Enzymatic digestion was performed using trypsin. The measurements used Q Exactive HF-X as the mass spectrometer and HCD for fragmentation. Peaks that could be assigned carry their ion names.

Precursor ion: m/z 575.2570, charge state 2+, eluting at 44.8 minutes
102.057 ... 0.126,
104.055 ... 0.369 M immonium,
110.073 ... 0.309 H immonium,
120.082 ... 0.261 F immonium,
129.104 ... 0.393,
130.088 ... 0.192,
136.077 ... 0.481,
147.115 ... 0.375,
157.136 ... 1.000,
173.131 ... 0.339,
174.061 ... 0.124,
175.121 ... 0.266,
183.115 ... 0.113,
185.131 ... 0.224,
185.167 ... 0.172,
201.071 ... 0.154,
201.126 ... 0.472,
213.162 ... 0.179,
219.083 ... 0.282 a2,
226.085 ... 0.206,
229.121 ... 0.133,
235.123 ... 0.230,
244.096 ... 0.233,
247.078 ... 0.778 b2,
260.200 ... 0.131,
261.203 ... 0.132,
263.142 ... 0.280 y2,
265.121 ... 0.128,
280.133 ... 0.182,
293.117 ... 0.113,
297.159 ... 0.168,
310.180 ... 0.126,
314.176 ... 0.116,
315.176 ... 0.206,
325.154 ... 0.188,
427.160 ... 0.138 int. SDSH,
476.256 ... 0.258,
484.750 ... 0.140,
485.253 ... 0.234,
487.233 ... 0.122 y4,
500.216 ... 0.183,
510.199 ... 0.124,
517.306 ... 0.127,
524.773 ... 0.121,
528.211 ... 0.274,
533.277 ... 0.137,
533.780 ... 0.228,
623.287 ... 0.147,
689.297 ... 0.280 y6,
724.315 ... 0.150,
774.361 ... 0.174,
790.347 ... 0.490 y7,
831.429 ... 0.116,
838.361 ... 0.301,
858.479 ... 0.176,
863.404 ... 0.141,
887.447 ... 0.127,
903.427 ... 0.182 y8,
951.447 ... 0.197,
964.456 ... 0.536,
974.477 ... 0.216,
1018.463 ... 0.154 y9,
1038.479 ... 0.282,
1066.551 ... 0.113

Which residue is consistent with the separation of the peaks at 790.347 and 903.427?
The gap comes to 113.080. The residue that fits is leucine or isoleucine (L/I), residue mass 113.084.

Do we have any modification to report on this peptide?
No modifications to list.

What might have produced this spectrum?
MDITSDSHPF
Confidence: 99%

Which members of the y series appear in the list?
y2, y4, y6, y7, y8 and y9.

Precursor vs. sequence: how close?
With a calculated m/z of 575.2477, the error comes to +16.2 ppm.

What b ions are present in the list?
b2.

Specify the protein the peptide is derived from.
Large ribosomal subunit protein bL31B (rpmE2, A0AB35FXY5, Leuconostoc gelidum), residues 47 to 56; it is shared, with other genes numbering 1.